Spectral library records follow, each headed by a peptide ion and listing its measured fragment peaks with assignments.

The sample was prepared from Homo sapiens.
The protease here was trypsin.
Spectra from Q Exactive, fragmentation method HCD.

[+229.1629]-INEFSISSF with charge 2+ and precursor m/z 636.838
101.07 17
102.06 96 immonium E
103.05 28
110.07 48
120.08 999 immonium F
136.08 37
147.08 161 internal SS-28
155.12 19
157.06 42 internal SS-18
159.09 21
166.09 610 y1
172.08 16
173.13 125 internal SI-28
175.07 168 internal SS
175.12 22
176.16 18
183.11 50 internal SI-18
189.10 15
201.12 54 internal SI
207.11 107
217.10 44
230.17 281 whole tag
235.11 93 y2-18
244.09 18 internal NE
253.12 258 y2
258.12 21
259.11 18
263.10 21
270.14 73 internal SIS-18
285.16 17
288.16 14 internal SIS
293.67 20
304.13 71
315.26 105 a1
322.14 33 y3-18
335.69 30
343.25 193 b1
345.20 25
360.28 15
376.28 66
384.20 20
393.20 16
401.72 23
410.72 36
429.30 18 a2
444.26 16
456.34 16
457.30 180 b2
473.33 16
489.36 15
558.34 158 a3
585.34 23
586.34 608 b3
705.41 110 a4
733.41 309 b4
776.45 20
790.43 21
792.44 96 a5
802.43 301 b5-18
820.44 364 b5
905.53 31 a6
915.51 20 b6-18
933.52 22 b6
1002.55 32 b7-18
Confidence: near certain

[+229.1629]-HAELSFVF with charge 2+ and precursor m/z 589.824
102.06 51 immonium E
103.05 34
110.07 41 immonium H
120.08 999 immonium F
136.08 38
155.08 28
159.09 19
166.09 124 y1
169.13 19
173.15 21
175.12 33
175.16 14
176.16 17
183.11 32 internal LS-18
188.16 11
189.10 15
197.13 16
201.09 12 internal AE
201.12 20 internal LS
205.64 12
207.11 52 internal SF-28
219.15 59
219.64 41
225.12 13
230.17 193 whole tag
235.11 24 internal SF
248.18 13
265.15 45 y2
270.16 88
284.16 230
294.14 11
317.70 59
326.70 26
329.24 14
331.69 19 b4-18^2
339.23 35 a1
340.70 100 b4^2
345.20 41
366.21 18
367.23 192 b1
375.21 278 b5-18^2
376.28 55
384.22 65 b5^2
410.27 14 a2
438.27 138 b2
442.32 12
464.27 12
492.27 16
504.33 13
539.31 37 a3
566.31 15
567.31 301 b3
593.31 15
621.31 22
652.40 27 a4
680.39 99 b4
716.34 16
739.43 29 a5
749.41 235 b5-18
767.42 133 b5
868.49 12
886.50 36 a6
896.48 29 b6-18
914.49 21 b6
Confidence: near certain